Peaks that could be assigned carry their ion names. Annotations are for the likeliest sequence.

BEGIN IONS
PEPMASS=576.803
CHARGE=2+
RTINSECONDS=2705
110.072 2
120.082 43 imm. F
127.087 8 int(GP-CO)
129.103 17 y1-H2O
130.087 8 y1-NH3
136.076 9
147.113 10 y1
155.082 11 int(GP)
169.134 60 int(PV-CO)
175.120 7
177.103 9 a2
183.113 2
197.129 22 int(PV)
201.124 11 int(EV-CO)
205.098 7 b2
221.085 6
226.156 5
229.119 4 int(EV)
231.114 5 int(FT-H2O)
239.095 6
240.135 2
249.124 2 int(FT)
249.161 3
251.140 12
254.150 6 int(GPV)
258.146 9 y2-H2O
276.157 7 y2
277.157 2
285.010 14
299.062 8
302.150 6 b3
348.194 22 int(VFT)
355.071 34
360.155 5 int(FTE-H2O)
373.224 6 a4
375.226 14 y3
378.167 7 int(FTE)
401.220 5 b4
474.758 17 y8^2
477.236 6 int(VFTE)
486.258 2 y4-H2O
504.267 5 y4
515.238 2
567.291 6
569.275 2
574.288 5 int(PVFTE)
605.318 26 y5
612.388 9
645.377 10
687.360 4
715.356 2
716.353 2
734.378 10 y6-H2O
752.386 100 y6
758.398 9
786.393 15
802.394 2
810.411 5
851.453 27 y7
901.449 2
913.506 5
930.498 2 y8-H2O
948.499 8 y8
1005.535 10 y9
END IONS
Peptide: FGPVFTEVEK
Confidence in the match: almost certain
PTMs: none; Formula: C55H81N11O16; Backbone bonds with an ion: 9 of 9; Source protein: Small RNA 2'-O-methyltransferase (HENMT1, Q5T8I9); Neutral mass: 1151.591 Da; Order not fixed by the main ion series: none

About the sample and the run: Sample organism: Homo sapiens. Fragment ions were generated by HCD.